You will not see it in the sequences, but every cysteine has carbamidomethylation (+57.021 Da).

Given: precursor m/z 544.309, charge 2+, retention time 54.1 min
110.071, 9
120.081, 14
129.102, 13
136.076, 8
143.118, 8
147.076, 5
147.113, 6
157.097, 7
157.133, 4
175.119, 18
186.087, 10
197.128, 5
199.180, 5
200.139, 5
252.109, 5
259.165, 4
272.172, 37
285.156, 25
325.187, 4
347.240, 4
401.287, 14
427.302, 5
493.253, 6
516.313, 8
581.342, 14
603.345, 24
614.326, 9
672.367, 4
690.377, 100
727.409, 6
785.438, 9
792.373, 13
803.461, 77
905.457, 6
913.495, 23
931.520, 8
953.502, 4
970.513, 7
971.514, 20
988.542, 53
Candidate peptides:
#1 VGQLSSDLIR | 0.99
Modified residues: none; Monoisotopic mass: 1086.6033 Da; Explained intensity: 67%; Bonds covered: 8 of 9; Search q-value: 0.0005; Observed mass: 1086.603 Da; Stretches of unproven order: none
Ions assigned:
ion	m/z
a2	129.102
b2	157.097
y1	175.119
GQ internal	186.087
b3	285.156
y3	401.287
y4	516.313
y5	603.345
y6-H2O	672.367
y6	690.377
y7	803.461
b9	913.495
y8	931.520
y9-NH3	971.514
y9	988.542

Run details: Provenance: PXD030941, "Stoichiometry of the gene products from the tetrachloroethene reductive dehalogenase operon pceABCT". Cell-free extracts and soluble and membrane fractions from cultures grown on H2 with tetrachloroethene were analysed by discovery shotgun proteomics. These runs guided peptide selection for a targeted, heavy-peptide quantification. The protease used was trypsin. Instrument for these spectra: Orbitrap Exploris 480.